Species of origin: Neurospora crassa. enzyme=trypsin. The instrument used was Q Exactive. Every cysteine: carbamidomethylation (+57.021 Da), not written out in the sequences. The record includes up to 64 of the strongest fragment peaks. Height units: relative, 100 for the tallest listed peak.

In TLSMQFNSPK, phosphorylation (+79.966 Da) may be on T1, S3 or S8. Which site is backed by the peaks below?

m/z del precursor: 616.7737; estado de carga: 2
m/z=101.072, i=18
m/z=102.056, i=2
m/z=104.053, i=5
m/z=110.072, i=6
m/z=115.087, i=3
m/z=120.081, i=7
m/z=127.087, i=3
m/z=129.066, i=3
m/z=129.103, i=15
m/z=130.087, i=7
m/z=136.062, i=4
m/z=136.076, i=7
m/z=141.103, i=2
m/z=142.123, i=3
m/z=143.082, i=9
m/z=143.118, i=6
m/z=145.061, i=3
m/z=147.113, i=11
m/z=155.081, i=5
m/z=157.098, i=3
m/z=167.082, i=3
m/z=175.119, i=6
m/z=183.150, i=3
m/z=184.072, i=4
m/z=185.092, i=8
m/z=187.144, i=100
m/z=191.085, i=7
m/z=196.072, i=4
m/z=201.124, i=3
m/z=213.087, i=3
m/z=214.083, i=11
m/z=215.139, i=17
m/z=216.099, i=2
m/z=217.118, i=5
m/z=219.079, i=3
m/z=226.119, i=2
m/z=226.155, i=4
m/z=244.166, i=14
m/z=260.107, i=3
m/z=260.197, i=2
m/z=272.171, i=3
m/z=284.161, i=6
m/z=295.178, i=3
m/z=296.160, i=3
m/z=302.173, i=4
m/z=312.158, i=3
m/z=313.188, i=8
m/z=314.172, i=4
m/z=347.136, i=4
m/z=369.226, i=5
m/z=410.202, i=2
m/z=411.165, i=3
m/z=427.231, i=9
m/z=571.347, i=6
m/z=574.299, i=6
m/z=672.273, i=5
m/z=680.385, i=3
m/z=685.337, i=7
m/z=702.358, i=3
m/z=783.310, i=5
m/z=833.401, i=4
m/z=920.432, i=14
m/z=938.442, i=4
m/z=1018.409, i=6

Fits S8, not S3: b3 at 302.173, y3 at 411.165 and y5 at 672.273. The ions b2 at 215.139, y5 at 672.273 and y8 at 1018.409 fit S8 and not T1. The residue carrying it is S8: TLSMQFNS(+79.97)PK.

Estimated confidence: very strong
Fragment ions: 101.072 [Q immonium]; 104.053 [M immonium]; 120.081 [F immonium]; 129.103 [y1-H2O]; 130.087 [y1-NH3]; 147.113 [y1]; 187.144 [a2]; 191.085 [SM-CO internal]; 201.124 [LS internal]; 215.139 [b2]; 219.079 [SM internal]; 226.155 [y2-H2O]; 244.166 [y2]; 260.107 [MQ internal]; 284.161 [b3-H2O]; 302.173 [b3]; 313.188 [y3-H3PO4]; 347.136 [SMQ internal]; 411.165 [y3]; 427.231 [y4-H3PO4]; 574.299 [y5-H3PO4]; 672.273 [y5]; 702.358 [y6-H3PO4]; 783.310 [y6-NH3]; 833.401 [y7-H3PO4]; 920.432 [y8-H3PO4]; 1018.409 [y8]